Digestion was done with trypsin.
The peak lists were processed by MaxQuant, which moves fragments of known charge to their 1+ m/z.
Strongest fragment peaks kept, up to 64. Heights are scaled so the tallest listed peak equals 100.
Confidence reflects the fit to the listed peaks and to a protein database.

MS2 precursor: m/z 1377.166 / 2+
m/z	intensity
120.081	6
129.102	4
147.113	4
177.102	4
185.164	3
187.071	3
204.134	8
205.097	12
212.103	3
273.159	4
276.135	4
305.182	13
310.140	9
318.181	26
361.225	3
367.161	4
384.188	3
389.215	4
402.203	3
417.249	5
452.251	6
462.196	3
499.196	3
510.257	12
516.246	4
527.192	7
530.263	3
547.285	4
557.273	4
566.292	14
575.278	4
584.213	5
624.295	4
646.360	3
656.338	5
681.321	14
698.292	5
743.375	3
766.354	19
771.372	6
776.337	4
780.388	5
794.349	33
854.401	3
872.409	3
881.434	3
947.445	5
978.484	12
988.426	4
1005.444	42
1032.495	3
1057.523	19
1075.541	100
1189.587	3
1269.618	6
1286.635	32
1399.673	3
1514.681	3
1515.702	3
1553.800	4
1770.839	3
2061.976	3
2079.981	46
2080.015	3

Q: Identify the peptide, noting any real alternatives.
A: GFLVAGEPPDGC[Carbamidomethyl]GPLPNPPTVDNFTGK
Confidence in the match: high, 99%

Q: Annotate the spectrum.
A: [(1075.541, "y10"), (2079.981, "y20"), (1286.635, "y12"), (318.181, "b3"), (1057.523, "y10-18"), (681.321, "y6"), (566.292, "y5"), (305.182, "y3"), (205.097, "b2"), (978.484, "y9"), (510.257, "int PPTVD"), (310.140, "int PPD"), (204.134, "y2"), (527.192, "int PPDGC[Carbamidomethyl]"), (120.081, "imm F"), (452.251, "y4"), (1269.618, "y12-17"), (656.338, "b7-18"), (417.249, "b4"), (780.388, "y7"), (584.213, "int PPDGC[Carbamidomethyl]G"), (177.102, "a2"), (1553.800, "y15"), (129.102, "y1-18"), (367.161, "int PPDG"), (624.295, "int PPTVDN"), (147.113, "y1"), (1770.839, "y17"), (2061.976, "y20-18"), (881.434, "y8"), (1189.587, "y11"), (212.103, "int PN"), (187.071, "int GE")]

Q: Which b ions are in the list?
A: b2, b3 and b4.